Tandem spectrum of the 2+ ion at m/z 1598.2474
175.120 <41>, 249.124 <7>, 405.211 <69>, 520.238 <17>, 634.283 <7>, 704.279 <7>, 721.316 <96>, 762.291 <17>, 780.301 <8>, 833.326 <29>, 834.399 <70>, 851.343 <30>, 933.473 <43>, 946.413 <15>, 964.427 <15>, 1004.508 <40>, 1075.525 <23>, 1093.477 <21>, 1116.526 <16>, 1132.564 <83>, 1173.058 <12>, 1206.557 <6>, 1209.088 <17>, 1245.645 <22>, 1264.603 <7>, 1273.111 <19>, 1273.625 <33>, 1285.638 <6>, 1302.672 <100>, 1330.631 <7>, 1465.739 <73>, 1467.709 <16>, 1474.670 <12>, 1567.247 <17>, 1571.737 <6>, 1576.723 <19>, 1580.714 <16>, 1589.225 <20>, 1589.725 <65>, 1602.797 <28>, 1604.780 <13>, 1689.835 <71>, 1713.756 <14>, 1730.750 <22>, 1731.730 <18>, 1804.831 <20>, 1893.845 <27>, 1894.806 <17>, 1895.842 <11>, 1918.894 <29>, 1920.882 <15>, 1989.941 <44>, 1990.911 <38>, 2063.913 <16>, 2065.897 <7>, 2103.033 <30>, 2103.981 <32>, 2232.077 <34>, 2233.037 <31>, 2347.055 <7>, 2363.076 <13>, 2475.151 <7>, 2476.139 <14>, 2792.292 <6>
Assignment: TFASEDEAIELANDSHYGLGAAVISNDTER 0.99
PTMs: none
Formula: C135H207N37O53
Theoretical neutral mass: 3194.4640 Da
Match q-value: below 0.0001
Source protein: Aminoaldehyde dehydrogenase ALDH10A8, chloroplastic (ALDH10A8, Q9S795)
Protein positions: 403-432
Taxon: Arabidopsis thaliana
Order not fixed by the main ion series: T1-F2, A3-E5, T28-E29
Peak annotations: 175.120 is y1 | 249.124 is b2 | 405.211 is y3 | 520.238 is y4 | 634.283 is y5 | 704.279 is y6-NH3 | 721.316 is y6 | 762.291 is b7-H2O | 780.301 is b7 | 833.326 is b8-H2O | 834.399 is y7 | 851.343 is b8 | 933.473 is y8 | 946.413 is b9-H2O | 964.427 is b9 | 1004.508 is y9 | 1075.525 is y10 | 1093.477 is b10 | 1116.526 is y21^2 | 1132.564 is y11 | 1173.058 is y22^2 | 1206.557 is b11 | 1245.645 is y12 | 1264.603 is y24-NH3^2 | 1273.111 is y24^2 | 1285.638 is y13-NH3 | 1302.672 is y13 | 1330.631 is y25^2 | 1465.739 is y14 | 1589.225 is prec-H2O^2 | 1589.725 is prec-NH3^2 | 1602.797 is y15 | 1689.835 is y16 | 1713.756 is b16-NH3 | 1730.750 is b16 | 1804.831 is y17 | 1893.845 is b17 | 1918.894 is y18 | 1989.941 is y19 | 2063.913 is b19 | 2103.033 is y20 | 2232.077 is y21 | 2475.151 is b24 | 2476.139 is b24 M+1

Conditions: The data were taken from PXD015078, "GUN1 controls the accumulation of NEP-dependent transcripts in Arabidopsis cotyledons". Sample species: Arabidopsis thaliana. Digest: trypsin. Run on Q Exactive.